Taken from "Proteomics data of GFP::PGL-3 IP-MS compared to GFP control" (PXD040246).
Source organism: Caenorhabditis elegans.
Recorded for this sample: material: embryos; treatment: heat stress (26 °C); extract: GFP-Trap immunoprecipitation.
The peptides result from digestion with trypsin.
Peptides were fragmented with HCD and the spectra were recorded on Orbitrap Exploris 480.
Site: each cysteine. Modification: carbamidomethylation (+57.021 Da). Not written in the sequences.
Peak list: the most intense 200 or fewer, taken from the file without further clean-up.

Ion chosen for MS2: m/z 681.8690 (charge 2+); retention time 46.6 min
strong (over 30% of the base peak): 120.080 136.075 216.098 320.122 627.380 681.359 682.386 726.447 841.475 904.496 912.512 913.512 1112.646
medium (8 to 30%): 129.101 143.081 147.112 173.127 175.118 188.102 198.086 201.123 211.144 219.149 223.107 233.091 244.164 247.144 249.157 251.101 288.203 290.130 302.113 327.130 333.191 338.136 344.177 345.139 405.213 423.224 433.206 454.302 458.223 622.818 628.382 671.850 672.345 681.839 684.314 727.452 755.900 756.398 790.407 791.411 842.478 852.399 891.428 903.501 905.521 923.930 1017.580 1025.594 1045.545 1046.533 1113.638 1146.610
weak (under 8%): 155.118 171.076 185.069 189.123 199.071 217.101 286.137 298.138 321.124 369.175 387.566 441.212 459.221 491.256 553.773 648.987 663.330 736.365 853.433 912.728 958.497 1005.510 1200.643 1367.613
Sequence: YSSIADVPIEIR
Estimated confidence: firm
Molecular formula: C61H99N15O20 | Calculated monoisotopic mass: 1361.7191 Da | Error: +3.2 ppm | Share of listed intensity explained: 44% | Source protein: Tubulin polyglutamylase ttll-5 (ttll-5, E9P886) | Position in protein: 639-650 | Organism: Caenorhabditis elegans | Neutral mass: 1361.723 Da
Matched peaks:
- imm(Y), 136.075
- SI-CO internal, 173.127
- y1+, 175.118
- SI internal, 201.123
- PI internal, 211.144
- a2+, 223.107
- b2-H2O+, 233.091
- b2+, 251.101
- ADV internal, 286.137
- y2+, 288.203
- b3-H2O+, 320.122
- b3-H2O+ M+1, 321.124
- b3+, 338.136
- b4-H2O+, 433.206
- y5+, 627.380
- y5+ M+1, 628.382
- y6+, 726.447
- y6+ M+1, 727.452
- y7+, 841.475
- y7+ M+1, 842.478
- y8+, 912.512
- y8+ M+1, 913.512
- y9+, 1025.594